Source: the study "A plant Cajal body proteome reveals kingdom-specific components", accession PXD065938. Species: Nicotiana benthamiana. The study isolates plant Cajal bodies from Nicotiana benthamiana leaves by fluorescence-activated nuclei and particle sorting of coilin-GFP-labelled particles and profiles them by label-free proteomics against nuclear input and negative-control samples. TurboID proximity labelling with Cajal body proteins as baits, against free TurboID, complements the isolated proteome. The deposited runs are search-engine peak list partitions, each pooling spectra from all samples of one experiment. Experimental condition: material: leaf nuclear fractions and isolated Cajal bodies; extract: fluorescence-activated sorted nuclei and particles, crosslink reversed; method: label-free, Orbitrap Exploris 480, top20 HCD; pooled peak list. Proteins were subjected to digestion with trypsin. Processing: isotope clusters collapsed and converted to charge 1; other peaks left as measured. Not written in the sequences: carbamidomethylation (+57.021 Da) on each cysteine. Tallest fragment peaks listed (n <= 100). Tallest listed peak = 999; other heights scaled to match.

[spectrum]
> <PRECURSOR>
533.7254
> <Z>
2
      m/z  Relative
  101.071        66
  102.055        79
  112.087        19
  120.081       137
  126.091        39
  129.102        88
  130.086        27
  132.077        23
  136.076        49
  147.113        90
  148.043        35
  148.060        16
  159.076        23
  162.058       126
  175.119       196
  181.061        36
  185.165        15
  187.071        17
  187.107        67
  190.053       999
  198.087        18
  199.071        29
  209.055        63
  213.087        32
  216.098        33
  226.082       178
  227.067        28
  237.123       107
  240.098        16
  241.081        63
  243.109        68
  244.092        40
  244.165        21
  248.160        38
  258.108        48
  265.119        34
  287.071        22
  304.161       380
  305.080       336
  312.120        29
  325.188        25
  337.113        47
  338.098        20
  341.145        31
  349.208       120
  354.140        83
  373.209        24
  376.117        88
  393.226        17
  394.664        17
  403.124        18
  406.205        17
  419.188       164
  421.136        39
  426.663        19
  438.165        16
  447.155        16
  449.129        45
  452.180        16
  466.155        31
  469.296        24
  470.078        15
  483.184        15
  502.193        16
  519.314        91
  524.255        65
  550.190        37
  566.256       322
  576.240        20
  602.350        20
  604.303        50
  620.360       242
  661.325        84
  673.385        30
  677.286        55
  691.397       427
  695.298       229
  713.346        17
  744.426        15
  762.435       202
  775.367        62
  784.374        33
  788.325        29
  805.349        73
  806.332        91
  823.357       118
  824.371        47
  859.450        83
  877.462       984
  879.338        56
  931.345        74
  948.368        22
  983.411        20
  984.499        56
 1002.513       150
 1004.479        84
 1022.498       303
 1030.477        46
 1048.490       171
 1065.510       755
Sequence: ENQEFDER (very strong)
PTMs: none; Mass error: -0.1 ppm; Cleavages seen: 6 of 7; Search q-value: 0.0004; Observed mass: 1065.436 Da; Order not fixed by the main ion series: E1-N2
Peak assignments:
304.161  y_2
566.256  y_4
695.298  y_5
175.119  y_1
226.082  b_2-H2O
419.188  y_3
120.081  imm(F)
823.357  y_6
806.332  y_6-NH3
354.140  b_3-H2O
102.055  a_1
805.349  y_6-H2O
101.071  imm(Q)
677.286  y_5-H2O
244.092  b_2
216.098  a_2
227.067  b_2-NH3
112.087  imm(R-NH3)
483.184  b_4-H2O